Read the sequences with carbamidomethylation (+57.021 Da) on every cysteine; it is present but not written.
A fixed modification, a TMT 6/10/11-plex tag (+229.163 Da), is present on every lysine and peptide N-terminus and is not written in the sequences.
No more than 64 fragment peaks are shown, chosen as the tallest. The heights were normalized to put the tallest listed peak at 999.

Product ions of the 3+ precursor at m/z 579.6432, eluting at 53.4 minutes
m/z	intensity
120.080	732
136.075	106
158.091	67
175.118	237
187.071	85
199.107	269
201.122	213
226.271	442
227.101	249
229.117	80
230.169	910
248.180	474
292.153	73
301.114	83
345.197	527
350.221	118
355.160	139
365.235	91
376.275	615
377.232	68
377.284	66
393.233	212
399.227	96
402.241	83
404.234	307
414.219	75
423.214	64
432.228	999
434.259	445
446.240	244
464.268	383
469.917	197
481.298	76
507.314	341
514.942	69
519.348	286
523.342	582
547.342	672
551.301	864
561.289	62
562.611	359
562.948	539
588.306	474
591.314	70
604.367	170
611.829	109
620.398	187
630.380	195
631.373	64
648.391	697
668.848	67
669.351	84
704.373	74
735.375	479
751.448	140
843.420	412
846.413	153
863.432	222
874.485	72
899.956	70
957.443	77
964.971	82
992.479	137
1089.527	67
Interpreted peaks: 175.118 (y1 +R); 402.241 (y3 +NL); 588.306 (y5 +GE); 735.375 (y6 +F); 863.432 (y7 +Q); 992.479 (y8 +E); 1089.527 (y9 +P); 377.232 (b1 +F); 434.259 (b2 +G); 547.342 (b3 +L); 648.391 (b4 +T); 874.485 (b6 +PE); 158.091 (y1-NH3); 846.413 (y7-NH3); 423.214 (y7-H2O++); 630.380 (b4-H2O); 519.348 (a3); 620.398 (a4); 301.114 (internal-GEN); 355.160 (internal-PEQ); 120.080 (immonium F); 230.169 (intact tag)
Candidate: FGLTPEQFGENLR (prob. 0.99)
Calculated monoisotopic mass: 1735.9096 Da | Mass error: -1.1 ppm | Share of listed intensity explained: 39% | Cleavages seen: 10 of 12 | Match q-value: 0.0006 | Protein match: Transcription elongation factor SPT6 (SUPT6H, Q7KZ85) | Residues: 539-551 | Organism: Homo sapiens

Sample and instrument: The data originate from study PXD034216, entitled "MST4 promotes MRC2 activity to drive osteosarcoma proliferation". Sample origin: Homo sapiens. Sample details: strain: SaOS-2; material: osteosarcoma cells; tmt mix: MST4 overexpression and empty vector control, three replicates each. The digestion used trypsin. Fragmentation: HCD; instrument: Orbitrap Fusion.